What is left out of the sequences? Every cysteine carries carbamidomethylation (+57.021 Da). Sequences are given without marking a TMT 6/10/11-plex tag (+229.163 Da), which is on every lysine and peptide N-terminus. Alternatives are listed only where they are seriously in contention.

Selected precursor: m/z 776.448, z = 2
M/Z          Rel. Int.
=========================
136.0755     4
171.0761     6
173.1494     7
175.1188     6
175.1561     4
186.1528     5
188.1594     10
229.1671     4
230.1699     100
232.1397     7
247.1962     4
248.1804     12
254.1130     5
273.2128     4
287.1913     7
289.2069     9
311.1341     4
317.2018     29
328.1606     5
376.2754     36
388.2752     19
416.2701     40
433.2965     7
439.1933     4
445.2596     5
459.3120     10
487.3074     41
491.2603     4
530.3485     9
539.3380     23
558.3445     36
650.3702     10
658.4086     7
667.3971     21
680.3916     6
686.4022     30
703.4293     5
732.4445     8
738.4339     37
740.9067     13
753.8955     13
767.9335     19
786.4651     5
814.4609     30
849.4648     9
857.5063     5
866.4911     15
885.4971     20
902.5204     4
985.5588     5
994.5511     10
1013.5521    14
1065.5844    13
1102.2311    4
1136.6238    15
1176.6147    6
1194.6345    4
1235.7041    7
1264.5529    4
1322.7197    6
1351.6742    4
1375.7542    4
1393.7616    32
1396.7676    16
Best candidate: SVAAQQAQYK
ID confidence: 0.99
Modifications: only the fixed ones | Monoisotopic mass: 1550.8822 Da | Matched intensity: 74% | Cleavages seen: 9 of 9 | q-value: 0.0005 | Precursor neutral mass: 1550.881 Da
Labelled peaks:
376.2754: y1
539.3380: y2
667.3971: y3
738.4339: y4
866.4911: y5
994.5511: y6
1065.5844: y7
1136.6238: y8
1235.7041: y9
317.2018: b1
416.2701: b2
487.3074: b3
558.3445: b4
686.4022: b5
814.4609: b6
885.4971: b7
1013.5521: b8
1176.6147: b9
650.3702: y3-NH3
849.4648: y5-NH3
289.2069: a1
388.2752: a2
459.3120: a3
530.3485: a4
658.4086: a5
786.4651: a6
857.5063: a7
985.5588: a8
767.9335: precursor-NH3^2
328.1606: AQQ internal
136.0755: immonium Y
230.1699: tag ion

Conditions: The sample was digested using trypsin. The instrument used was Orbitrap Fusion Lumos.